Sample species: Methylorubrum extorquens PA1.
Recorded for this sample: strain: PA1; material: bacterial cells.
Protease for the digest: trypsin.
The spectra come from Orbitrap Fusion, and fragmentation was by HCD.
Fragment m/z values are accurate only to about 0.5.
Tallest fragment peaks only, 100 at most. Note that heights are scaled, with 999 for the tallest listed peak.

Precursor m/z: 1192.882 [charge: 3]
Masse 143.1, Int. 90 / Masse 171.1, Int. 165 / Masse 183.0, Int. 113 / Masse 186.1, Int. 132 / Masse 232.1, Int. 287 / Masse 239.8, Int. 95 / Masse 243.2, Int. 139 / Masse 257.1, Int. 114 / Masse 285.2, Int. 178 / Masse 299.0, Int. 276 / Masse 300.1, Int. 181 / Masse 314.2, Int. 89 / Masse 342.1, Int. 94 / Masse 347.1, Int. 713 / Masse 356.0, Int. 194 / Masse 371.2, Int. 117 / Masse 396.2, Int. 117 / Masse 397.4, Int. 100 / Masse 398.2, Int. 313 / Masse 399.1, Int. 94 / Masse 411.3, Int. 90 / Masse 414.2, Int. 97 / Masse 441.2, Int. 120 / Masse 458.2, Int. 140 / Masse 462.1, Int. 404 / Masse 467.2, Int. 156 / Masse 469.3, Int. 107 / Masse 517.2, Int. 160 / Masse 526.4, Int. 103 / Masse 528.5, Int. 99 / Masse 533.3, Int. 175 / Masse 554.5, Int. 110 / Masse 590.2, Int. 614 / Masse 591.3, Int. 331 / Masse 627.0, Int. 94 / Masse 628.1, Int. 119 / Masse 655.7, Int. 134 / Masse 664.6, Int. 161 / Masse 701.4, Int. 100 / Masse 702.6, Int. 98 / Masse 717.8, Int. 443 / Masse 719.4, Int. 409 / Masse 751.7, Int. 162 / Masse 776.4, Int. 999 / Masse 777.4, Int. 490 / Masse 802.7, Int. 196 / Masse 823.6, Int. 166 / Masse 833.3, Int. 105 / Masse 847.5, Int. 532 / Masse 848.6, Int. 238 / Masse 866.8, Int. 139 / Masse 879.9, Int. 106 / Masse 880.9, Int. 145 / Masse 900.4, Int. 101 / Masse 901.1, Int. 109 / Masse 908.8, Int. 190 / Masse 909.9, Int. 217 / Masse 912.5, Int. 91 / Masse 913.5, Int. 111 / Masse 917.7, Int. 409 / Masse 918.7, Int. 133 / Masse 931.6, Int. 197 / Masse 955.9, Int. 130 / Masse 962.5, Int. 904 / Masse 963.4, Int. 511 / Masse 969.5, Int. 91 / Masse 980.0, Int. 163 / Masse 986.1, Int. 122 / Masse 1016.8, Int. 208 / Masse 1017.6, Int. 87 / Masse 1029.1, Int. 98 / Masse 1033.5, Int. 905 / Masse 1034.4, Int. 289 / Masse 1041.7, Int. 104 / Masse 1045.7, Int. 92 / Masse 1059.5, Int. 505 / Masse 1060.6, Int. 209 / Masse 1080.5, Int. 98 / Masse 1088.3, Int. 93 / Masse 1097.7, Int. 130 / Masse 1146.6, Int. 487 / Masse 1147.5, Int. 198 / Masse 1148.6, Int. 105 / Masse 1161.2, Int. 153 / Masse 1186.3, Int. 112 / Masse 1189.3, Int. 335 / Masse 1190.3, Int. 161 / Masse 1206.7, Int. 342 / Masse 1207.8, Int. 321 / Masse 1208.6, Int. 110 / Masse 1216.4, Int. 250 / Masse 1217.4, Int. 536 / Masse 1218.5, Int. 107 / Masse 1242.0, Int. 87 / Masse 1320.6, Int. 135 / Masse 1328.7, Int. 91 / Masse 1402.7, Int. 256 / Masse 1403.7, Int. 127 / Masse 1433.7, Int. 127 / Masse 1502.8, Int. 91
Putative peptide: unknown